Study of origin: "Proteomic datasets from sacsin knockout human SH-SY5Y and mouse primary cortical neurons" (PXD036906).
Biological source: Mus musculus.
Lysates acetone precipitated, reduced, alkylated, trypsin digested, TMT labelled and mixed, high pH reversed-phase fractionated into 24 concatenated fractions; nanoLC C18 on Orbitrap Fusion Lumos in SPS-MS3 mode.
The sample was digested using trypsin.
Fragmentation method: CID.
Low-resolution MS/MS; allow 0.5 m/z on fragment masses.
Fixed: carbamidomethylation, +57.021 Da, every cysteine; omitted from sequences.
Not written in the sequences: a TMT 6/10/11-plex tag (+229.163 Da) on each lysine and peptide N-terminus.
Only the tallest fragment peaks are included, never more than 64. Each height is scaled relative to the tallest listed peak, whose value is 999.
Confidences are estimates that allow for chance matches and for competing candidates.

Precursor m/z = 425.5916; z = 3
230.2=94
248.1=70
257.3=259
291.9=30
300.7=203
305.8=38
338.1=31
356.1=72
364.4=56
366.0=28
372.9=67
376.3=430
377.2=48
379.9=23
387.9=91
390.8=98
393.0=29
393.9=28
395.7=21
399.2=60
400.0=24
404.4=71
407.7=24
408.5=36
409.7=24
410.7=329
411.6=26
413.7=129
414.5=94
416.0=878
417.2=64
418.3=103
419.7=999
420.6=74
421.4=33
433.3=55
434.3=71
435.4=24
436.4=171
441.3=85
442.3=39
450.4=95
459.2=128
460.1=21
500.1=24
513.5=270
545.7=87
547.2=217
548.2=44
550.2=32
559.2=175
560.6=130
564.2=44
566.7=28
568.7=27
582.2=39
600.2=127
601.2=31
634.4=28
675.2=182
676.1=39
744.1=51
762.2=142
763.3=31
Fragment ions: y2^2+ at 257.3, y1 at 376.3, b2-H2O at 416.0, b2-H2O isotope at 417.2, prec-H2O^3+ at 419.7, b6^2+ at 450.4, b3 at 547.2, b3 isotope at 548.2, y3 at 600.2, y3 isotope at 601.2, b4 at 675.2, b4 isotope at 676.1, b5 at 762.2, b5 isotope at 763.3
Candidate: FGLQSHK, probability 99%
PTMs: only the fixed ones
Precursor error: -1.5 ppm
Bonds covered: 4 of 6
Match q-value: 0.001
From protein: tRNA (uracil-5-)-methyltransferase homolog A (Trmt2a, Q8BNV1)
Position in protein: 86-92
Protein's organism: Mus musculus
Residues the ladder does not order: F1-L3